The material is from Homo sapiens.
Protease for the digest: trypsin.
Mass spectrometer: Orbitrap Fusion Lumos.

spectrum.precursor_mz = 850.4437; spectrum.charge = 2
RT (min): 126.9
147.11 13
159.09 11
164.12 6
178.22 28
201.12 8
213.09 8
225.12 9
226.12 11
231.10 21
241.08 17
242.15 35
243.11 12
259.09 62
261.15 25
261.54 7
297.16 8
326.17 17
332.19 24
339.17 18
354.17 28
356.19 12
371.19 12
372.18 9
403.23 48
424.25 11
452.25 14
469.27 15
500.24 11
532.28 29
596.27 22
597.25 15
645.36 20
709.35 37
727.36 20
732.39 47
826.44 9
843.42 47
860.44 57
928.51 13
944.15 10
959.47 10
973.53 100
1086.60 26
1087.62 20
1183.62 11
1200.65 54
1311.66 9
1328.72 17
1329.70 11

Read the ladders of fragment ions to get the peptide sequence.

The precursor at m/z 850.4437, charge 2+, has a neutral mass of 1698.873 Da.

Reading from the C-terminal end, the y series starts at water plus a proton (19.018):
y1 147.11: +128.09 = K
y2 261.15: +114.04 = N
y3 332.19: +71.04 = A
y4 403.23: +71.04 = A
y5 532.28: +129.05 = E
y6 645.36: +113.08 = L/I
y7 732.39: +87.03 = S
y8 860.44: +128.05 = Q
y9 973.53: +113.09 = L/I
y10 1086.60: +113.07 = L/I
y11 1200.65: +114.05 = N
y12 1328.72: +128.07 = Q
Step from the final y ion to the whole peptide (MH+): 371.16 = residues not identified by this step

b ladder, starting at 1.007 for a proton, read from the N-terminus:
b2 259.09: +258.08 = a gap consistent with E + E
b3 372.18: +113.09 = L/I
b4 500.24: +128.06 = Q
b6 727.36: +227.12 = possibly A + R, or L/I + N, or Q + V

That gives {258.08}LQNLLQSLEAANK; these steps do not settle the rest. Each L may be isoleucine.

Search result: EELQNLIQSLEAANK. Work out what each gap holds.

Gap 258.08 -> EE (258.085)
Whole peptide: calculated 1698.879 Da, measured 1698.873.

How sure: very high, 99%
Fragment assignments:
mz,ion
147.11,y1
201.12,int SL
231.10,a2
241.08,b2-H2O
242.15,int LQ
243.11,int QN
259.09,b2
261.15,y2
332.19,y3
354.17,b3-H2O
356.19,int LQN
371.19,int ELQ
372.18,b3
403.23,y4
469.27,int LQNL
500.24,b4
532.28,y5
596.27,b5-H2O
597.25,b5-NH3
645.36,y6
709.35,b6-H2O
727.36,b6
732.39,y7
843.42,y8-NH3
860.44,y8
973.53,y9
1086.60,y10
1183.62,y11-NH3
1200.65,y11
1328.72,y12